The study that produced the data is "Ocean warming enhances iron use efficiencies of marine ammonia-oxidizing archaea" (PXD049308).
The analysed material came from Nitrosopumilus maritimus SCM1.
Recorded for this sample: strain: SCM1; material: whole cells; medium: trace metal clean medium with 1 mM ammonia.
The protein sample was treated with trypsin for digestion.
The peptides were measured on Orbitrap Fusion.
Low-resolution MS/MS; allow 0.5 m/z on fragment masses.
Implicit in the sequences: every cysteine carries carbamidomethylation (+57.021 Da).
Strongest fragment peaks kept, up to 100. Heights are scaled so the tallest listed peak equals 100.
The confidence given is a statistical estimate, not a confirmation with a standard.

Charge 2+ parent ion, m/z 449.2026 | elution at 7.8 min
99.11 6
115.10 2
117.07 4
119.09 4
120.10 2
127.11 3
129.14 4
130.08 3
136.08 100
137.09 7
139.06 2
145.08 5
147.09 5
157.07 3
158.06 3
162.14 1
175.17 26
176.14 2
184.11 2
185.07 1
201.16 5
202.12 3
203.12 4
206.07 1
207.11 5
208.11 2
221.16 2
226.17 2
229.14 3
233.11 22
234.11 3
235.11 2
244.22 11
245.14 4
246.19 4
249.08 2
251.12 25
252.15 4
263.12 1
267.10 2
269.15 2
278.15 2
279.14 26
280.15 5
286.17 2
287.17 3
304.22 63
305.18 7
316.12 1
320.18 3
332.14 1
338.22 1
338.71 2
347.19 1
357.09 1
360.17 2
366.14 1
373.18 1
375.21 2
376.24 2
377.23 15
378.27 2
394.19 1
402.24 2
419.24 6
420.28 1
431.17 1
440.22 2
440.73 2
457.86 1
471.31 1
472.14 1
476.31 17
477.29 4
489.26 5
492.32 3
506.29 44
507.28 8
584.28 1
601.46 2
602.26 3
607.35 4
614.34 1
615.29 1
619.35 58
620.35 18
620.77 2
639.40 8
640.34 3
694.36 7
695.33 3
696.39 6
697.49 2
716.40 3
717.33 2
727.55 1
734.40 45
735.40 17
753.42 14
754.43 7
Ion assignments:
ion	m/z
y1	175.17
y2	304.22
y3	419.24
y4	506.29
y5	619.35
y6	734.40
b2	279.14
y2-H2O	286.17
y2-NH3	287.17
y3-NH3	402.24
y4-NH3	489.26
y6-H2O	716.40
a2	251.12
y3 isotope	420.28
y4 isotope	507.28
y5 isotope	620.35
y6 isotope	735.40
Rank 1: YDISDER, probability 0.99
Modifications: none
Elemental formula: C37H56N10O16
Calculated mass: 896.3876 Da
Precursor error: +3.4 ppm
Intensity explained: 48%
Bonds covered: 6 of 6
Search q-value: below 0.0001
Protein: Periplasmic ligand-binding sensor protein (Nmar_0363, A9A475)